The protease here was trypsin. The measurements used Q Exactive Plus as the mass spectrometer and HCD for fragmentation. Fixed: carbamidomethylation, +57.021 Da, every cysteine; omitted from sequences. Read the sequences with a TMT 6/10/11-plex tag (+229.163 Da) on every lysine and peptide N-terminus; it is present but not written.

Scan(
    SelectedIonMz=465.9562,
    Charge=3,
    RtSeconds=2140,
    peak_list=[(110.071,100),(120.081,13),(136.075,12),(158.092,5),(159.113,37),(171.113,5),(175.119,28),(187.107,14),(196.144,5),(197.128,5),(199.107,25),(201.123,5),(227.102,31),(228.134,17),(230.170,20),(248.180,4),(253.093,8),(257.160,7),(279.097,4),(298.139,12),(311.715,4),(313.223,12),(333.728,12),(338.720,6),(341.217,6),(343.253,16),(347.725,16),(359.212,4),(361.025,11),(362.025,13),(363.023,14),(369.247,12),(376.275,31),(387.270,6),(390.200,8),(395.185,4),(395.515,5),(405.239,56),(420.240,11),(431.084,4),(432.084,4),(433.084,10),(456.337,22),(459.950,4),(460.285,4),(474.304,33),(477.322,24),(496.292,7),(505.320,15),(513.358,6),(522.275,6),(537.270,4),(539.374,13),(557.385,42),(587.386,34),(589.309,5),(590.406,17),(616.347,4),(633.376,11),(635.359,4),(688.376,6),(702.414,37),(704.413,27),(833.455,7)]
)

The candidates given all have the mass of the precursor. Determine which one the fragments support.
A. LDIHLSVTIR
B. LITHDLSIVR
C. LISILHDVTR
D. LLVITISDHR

B. Totals of matched b and y ions: 2 for A, 11 for B, 3 for C and 3 for D.

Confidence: very strong
Marked peaks: 175.119 (y1+ +R) | 387.270 (y3+ +IV) | 474.304 (y4+ +S) | 587.386 (y5+ +L) | 702.414 (y6+ +D) | 420.240 (y7++ +H) | 343.253 (b1+ +L) | 456.337 (b2+ +I) | 557.385 (b3+ +T) | 347.725 (b4++ +H) | 405.239 (b5++ +D) | 158.092 (y1-NH3+) | 257.160 (y2-NH3+) | 539.374 (b3-H2O+) | 338.720 (b4-H2O++) | 496.292 (b7-H2O++) | 459.950 (p-H2O+++) | 201.123 (internal LS) | 253.093 (internal HD) | 110.071 (Imm-H) | 230.170 (whole tag) | 460.285 (p-H2O+++ 13C)